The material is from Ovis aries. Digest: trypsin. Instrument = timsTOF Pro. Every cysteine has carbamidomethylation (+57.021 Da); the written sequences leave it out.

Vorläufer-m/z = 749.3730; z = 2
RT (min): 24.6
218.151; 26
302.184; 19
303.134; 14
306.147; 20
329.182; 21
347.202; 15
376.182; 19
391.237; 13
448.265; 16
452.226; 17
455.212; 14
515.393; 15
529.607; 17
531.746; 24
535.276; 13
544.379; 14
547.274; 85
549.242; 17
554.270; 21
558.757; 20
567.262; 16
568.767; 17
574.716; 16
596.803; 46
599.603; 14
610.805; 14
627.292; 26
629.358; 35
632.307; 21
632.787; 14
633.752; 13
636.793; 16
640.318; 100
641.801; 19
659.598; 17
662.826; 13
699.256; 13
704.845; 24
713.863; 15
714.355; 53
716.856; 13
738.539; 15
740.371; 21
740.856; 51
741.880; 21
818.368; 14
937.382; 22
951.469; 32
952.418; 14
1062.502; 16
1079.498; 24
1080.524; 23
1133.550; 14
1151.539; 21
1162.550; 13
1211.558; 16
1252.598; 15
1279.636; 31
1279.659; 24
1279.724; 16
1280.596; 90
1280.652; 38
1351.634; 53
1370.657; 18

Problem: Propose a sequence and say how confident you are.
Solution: AFSINFRDAEEAK (0.99)

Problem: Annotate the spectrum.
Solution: 640.318 y11++, 1280.596 b11, 547.274 y5, 1351.634 b12, 740.856 parent-NH3++, 596.803 y10++, 951.469 b8, 1279.636 y11, 218.151 y2, 704.845 y12-H2O++, 531.746 y9-NH3++, 329.182 y3-H2O, 740.371 parent-H2O++, 1151.539 b10, 306.147 b3, 1062.502 y9-NH3, 713.863 y12++, 1252.598 a11, 1133.550 b10-H2O

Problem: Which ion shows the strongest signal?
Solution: The peak at m/z 640.318 is y11++: the last 11 residues (SINFRDAEEAK), charge 2+.